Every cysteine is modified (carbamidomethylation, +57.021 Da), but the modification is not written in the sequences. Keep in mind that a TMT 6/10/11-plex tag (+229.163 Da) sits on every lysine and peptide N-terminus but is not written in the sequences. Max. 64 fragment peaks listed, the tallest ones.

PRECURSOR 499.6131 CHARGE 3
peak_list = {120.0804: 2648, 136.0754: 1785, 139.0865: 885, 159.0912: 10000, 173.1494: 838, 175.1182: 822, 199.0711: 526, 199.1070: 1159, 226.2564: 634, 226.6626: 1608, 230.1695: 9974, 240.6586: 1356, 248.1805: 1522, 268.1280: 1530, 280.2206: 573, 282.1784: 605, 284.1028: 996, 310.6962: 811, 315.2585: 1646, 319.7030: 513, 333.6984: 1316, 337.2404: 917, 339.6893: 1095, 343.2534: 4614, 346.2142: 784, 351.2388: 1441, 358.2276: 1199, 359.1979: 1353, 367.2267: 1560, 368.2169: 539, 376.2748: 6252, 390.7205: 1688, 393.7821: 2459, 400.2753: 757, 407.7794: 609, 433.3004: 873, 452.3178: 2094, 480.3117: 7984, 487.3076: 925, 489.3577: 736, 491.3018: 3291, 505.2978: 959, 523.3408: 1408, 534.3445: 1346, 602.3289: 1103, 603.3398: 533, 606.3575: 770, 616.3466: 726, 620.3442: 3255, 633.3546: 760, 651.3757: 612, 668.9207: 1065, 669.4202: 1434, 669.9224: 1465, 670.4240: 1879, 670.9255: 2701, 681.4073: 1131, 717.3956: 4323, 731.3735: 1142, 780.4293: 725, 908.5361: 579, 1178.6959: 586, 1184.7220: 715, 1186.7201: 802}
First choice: LHWNPEDK
Probability correct: 99%
Formula: C63[13C]8H107N15[15N]2O18
Calculated mass: 1495.8189 Da
Mass error: -1.0 ppm
Intensity explained: 54%
Bonds covered: 7 of 7
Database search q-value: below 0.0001
Protein match: DNA damage-regulated autophagy modulator protein 2 (DRAM2, Q6UX65)
Measured neutral mass: 1495.817 Da
Ion assignments: y1 = 376.27; y2 = 491.30; y3 = 620.34; y4 = 717.40; y4++ = 359.20; b1 = 343.25; b2 = 480.31; b2++ = 240.66; b3++ = 333.70; b4 = 780.43; b4++ = 390.72; y3-H2O = 602.33; a1 = 315.26; a2 = 452.32; W immonium = 159.09; whole tag = 230.17

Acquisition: Sample from Homo sapiens. Digest: trypsin. Spectra were recorded on Orbitrap Fusion using HCD fragmentation.